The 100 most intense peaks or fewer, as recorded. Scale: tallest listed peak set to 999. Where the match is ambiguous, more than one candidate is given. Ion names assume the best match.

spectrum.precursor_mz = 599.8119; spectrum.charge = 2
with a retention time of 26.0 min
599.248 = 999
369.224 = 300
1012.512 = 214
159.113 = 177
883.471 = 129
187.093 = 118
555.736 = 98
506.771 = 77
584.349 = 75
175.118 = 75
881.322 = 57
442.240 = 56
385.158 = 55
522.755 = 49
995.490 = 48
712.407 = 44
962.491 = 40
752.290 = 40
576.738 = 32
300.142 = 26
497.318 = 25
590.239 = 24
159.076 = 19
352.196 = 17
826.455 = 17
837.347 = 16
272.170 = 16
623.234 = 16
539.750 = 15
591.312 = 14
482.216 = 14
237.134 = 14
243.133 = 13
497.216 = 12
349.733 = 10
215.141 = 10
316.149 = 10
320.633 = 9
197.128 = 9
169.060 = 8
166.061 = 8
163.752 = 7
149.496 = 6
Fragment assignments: 175.118 = y(1) +R | 272.170 = y(2) +P | 369.224 = y(3) +P | 497.318 = y(4) +K | 584.349 = y(5) +S | 712.407 = y(6) +Q | 826.455 = y(7) +N | 883.471 = y(8) +G | 442.240 = y(8)++ | 1012.512 = y(9) +E | 316.149 = b(3) +SVE | 352.196 = y(3)-NH3 | 995.490 = y(9)-NH3 | 159.113 = a(2)
Candidates, best first:
1. SVEGNQSKPPR 99%
Modified residues: none
Monoisotopic mass: 1197.6102 Da
Cleavages seen: 9 of 10
Order not fixed by the main ion series: S1-V2

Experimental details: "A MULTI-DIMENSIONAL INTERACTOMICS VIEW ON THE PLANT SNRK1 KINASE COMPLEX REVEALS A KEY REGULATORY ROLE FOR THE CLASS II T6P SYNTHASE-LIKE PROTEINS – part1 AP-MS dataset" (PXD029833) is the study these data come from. The sample under study is from Arabidopsis thaliana. Cleavage enzyme: trypsin.